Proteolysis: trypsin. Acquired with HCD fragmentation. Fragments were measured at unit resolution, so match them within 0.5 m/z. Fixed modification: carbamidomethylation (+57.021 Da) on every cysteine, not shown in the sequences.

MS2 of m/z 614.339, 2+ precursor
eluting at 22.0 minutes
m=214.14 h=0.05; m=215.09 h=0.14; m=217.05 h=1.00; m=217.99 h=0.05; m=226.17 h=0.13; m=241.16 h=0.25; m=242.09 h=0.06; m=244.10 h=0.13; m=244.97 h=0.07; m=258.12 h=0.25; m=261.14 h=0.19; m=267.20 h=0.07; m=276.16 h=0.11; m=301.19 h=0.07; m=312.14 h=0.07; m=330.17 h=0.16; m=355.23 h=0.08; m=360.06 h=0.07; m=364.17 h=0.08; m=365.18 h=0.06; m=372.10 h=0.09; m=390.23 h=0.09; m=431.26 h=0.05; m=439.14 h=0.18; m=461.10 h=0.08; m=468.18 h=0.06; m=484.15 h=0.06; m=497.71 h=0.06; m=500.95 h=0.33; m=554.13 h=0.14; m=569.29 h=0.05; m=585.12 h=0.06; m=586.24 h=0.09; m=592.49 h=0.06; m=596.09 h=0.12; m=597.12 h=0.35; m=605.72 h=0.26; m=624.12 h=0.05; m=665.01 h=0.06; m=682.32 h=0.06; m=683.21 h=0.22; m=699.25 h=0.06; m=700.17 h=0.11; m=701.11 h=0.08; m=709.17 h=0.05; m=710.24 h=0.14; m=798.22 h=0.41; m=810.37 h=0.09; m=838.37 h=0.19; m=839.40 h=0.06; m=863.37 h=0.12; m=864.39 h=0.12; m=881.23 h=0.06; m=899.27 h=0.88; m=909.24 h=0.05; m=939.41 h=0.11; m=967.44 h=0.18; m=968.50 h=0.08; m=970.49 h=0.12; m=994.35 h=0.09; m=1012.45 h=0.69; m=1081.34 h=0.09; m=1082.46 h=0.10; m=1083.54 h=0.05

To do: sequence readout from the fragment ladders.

Precursor: m/z 614.339; charge: 2+; neutral mass: 1226.663 Da.

y ladder (C-terminus first), start = water + proton (19.018):
y2 261.14: +242.12 = a gap that fits E + L/I, or K/Q + N (order open)
y3 390.23: +129.09 = E
y ion 970.49: +580.26 = an open gap
From the final y ion to the whole peptide (MH+): 257.18 = a gap that fits A + W, or C(+57.02) + P, or E + K/Q, or R + T (order open)

Beginning at a proton (1.007), read the b ions from the N-terminus:
b2 258.12: +257.11 = a gap that fits A + W, or C(+57.02) + P, or E + K/Q, or R + T (order open)
b3 355.23: +97.11 = P
b4 468.18: +112.95 = L/I
b5 597.12: +128.94 = E
b6 710.24: +113.12 = L/I
b7 838.37: +128.13 = K/Q
b8 967.44: +129.07 = E
b9 1081.34: +113.90 = N
Taking water and the last b ion from MH+ leaves 128.32 = K/Q

Reading, N- to C-terminus: [257.11]PLEL(K/Q)EN(K/Q) (unresolved stretches are given as masses). Each L may be isoleucine.

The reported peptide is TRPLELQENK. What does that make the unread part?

257.11 Da is TR, whose residues add up to 257.149.
Peptide mass: 1226.662 Da (calculated).

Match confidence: 99%
Assignments:
597.12 b5
241.16 b2-17
258.12 b2
261.14 y2
838.37 b7
967.44 b8
710.24 b6
244.10 y2-17
970.49 y8
939.41 a8
1081.34 b9
372.10 y3-18
810.37 a7
390.23 y3
355.23 b3
968.50 b8 M+1
682.32 a6
839.40 b7 M+1
468.18 b4
569.29 a5